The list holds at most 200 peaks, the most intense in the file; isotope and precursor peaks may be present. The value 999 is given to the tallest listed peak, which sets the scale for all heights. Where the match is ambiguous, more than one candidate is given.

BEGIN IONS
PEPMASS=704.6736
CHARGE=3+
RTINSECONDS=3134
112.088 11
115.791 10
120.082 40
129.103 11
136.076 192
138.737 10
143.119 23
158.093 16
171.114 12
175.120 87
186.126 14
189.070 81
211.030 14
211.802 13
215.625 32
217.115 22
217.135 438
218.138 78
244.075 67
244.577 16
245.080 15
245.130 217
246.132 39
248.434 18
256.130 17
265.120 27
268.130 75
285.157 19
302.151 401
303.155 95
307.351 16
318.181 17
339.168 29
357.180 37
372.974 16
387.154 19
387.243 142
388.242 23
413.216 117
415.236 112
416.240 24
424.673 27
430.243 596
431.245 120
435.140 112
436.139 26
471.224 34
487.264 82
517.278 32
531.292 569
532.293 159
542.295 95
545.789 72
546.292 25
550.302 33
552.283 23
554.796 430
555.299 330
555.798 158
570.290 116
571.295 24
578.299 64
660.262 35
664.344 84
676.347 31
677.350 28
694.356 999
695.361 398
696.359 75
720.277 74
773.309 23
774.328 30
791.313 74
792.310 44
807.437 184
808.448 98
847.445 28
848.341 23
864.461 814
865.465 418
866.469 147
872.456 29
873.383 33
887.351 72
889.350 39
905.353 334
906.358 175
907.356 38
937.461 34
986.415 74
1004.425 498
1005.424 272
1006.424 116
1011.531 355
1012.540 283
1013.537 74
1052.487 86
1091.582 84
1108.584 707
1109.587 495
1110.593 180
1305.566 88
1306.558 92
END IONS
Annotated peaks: [(112.088, "immonium R-NH3"), (120.082, "immonium F"), (136.076, "immonium Y"), (143.119, "internal GL-CO"), (158.093, "y1-NH3"), (171.114, "internal GL"), (175.120, "y1"), (189.070, "b2"), (215.625, "y4++"), (217.135, "internal PF-CO"), (218.138, "internal PF-CO isotope"), (245.130, "internal PF"), (246.132, "internal PF isotope"), (256.130, "internal PAS"), (265.120, "internal YT"), (285.157, "internal AGGV"), (302.151, "internal PFG"), (303.155, "internal PFG isotope"), (318.181, "internal FGL"), (339.168, "y6-NH3++"), (357.180, "internal PSTA"), (413.216, "y4-NH3"), (415.236, "internal PFGL"), (416.240, "internal PFGL isotope"), (430.243, "y4"), (431.245, "y4 isotope"), (435.140, "b4"), (436.139, "b4 isotope"), (471.224, "internal PSTAGG"), (531.292, "y5"), (532.293, "y5 isotope"), (545.789, "y10-H2O++"), (546.292, "y10-H2O++ isotope"), (554.796, "y10++"), (555.299, "y10++ isotope"), (555.798, "y10++ 2nd isotope"), (578.299, "internal PFGLY"), (676.347, "y6-H2O"), (694.356, "y6"), (695.361, "y6 isotope"), (696.359, "y6 2nd isotope"), (720.277, "b7"), (791.313, "b8"), (792.310, "b8 isotope"), (807.437, "y7"), (864.461, "y8"), (865.465, "y8 isotope"), (866.469, "y8 2nd isotope"), (887.351, "b10-H2O"), (905.353, "b10"), (906.358, "b10 isotope"), (907.356, "b10 2nd isotope"), (986.415, "b11-H2O"), (1004.425, "b11"), (1005.424, "b11 isotope"), (1006.424, "b11 2nd isotope"), (1011.531, "y9"), (1012.540, "y9 isotope"), (1013.537, "y9 2nd isotope"), (1108.584, "y10"), (1109.587, "y10 isotope"), (1110.593, "y10 2nd isotope"), (1305.566, "b14"), (1306.558, "b14 isotope")]
Leading candidate: MGMDPSTAGGVPFGLYTPASR
Match probability: 0.99
Not ruled out: nothing close
Elemental formula: C92H142N24O29S2 | Theoretical neutral mass: 2110.9816 Da | Mass error: +8.2 ppm | Bond coverage: 13 of 20 | From protein: E3 ubiquitin-protein ligase ZNRF1 (ZNRF1, Q8ND25) | Position in protein: 57-77 | Taxon: Homo sapiens

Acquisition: Taxon: Homo sapiens. Fragmentation | HCD.